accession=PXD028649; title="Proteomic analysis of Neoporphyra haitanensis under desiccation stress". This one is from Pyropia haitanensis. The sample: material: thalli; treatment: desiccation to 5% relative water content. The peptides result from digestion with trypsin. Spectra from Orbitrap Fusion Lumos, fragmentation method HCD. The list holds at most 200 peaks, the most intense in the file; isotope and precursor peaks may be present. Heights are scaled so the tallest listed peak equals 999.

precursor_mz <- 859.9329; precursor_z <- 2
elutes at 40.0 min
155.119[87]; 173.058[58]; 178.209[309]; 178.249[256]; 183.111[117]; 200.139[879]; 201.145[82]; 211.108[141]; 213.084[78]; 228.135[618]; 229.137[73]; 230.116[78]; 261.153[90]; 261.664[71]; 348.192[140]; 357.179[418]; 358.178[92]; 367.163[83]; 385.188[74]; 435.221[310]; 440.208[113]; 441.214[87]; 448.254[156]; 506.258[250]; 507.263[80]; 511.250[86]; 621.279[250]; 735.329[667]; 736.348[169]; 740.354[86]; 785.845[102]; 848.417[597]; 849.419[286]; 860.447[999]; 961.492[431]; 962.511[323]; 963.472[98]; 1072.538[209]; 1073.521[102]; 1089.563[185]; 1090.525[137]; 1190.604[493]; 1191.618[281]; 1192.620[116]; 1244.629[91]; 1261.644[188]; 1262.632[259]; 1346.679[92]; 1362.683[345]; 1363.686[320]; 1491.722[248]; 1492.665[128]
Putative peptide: NLETATQLLNDASSNK
Match probability: 99%
Alternatives: -
Modified residues: none | Molecular formula: C70H119N21O29 | Precursor error: +1.7 ppm | From protein: ATP synthase epsilon chain, chloroplastic (atpE, M9PQX5) | Residues: 95-110
Marked peaks:
| m/z | ion |
|---|---|
| 261.153 | y2 |
| 348.192 | y3 |
| 435.221 | y4 |
| 506.258 | y5 |
| 621.279 | y6 |
| 735.329 | y7 |
| 848.417 | y8 |
| 961.492 | y9 |
| 1089.563 | y10 |
| 1190.604 | y11 |
| 1261.644 | y12 |
| 1362.683 | y13 |
| 1491.722 | y14 |
| 228.135 | b2 |
| 357.179 | b3 |
| 1072.538 | y10-NH3 |
| 1244.629 | y12-NH3 |
| 211.108 | b2-NH3 |
| 440.208 | b4-H2O |
| 511.250 | b5-H2O |
| 740.354 | b7-H2O |
| 200.139 | a2 |
| 230.116 | int. TQ |
| 201.145 | a2 iso1 |
| 229.137 | b2 iso1 |
| 507.263 | y5 iso1 |
| 849.419 | y8 iso1 |
| 1363.686 | y13 iso1 |